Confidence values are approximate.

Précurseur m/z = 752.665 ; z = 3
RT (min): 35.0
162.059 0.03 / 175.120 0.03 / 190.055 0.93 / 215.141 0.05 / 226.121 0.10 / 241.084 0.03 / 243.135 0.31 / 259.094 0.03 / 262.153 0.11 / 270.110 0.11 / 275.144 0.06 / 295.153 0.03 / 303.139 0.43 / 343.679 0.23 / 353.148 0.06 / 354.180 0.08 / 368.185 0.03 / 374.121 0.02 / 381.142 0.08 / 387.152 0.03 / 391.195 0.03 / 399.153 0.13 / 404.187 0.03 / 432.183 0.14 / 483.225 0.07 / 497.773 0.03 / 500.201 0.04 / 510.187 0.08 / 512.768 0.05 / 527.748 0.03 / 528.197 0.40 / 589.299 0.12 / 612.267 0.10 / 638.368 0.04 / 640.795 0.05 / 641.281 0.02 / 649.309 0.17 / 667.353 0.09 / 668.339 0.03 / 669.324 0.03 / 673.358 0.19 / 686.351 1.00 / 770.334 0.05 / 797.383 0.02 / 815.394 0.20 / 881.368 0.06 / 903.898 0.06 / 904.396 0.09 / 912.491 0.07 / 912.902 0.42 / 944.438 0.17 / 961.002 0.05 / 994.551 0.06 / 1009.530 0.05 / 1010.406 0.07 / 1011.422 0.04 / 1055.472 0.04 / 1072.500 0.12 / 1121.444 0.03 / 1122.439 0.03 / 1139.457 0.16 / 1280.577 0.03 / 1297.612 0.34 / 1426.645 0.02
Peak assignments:
a1: 162.06
y1: 175.12
b1: 190.06
LE-28 internal: 215.14
PQ internal: 226.12
EE-18 internal: 241.08
LE internal: 243.14
EE internal: 259.09
y2: 262.15
PGD internal: 270.11
a2: 275.14
y5^2+: 295.15
b2: 303.14
y6^2+: 343.68
PQQ internal: 354.18
b3-64: 368.19
DEE internal: 374.12
QEE internal: 387.15
y3: 391.20
EPGD internal: 399.15
a3: 404.19
b3: 432.18
EPQQ internal: 483.23
y9-18^2+: 527.75
PGDEE internal: 528.20
y5: 589.30
PQQEE internal: 612.27
y11-17^2+: 640.80
y11^2+: 649.31
y6-18: 668.34
y6-17: 669.32
y6: 686.35
y7-18: 797.38
y7: 815.39
y16-18^2+: 903.90
y16-17^2+: 904.40
y16^2+: 912.90
y8: 944.44
y9-17: 1055.47
y9: 1072.50
y11-17: 1280.58
y11: 1297.61
y12: 1426.65
Best hit: [+42.0106]-M[+15.9949]LEPGDEEPQQEEPPTESR
P(correct): 0.99
Precursor neutral mass: 2254.973 Da

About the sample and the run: The biological material was derived from Homo sapiens. Fragmentation was carried out by HCD.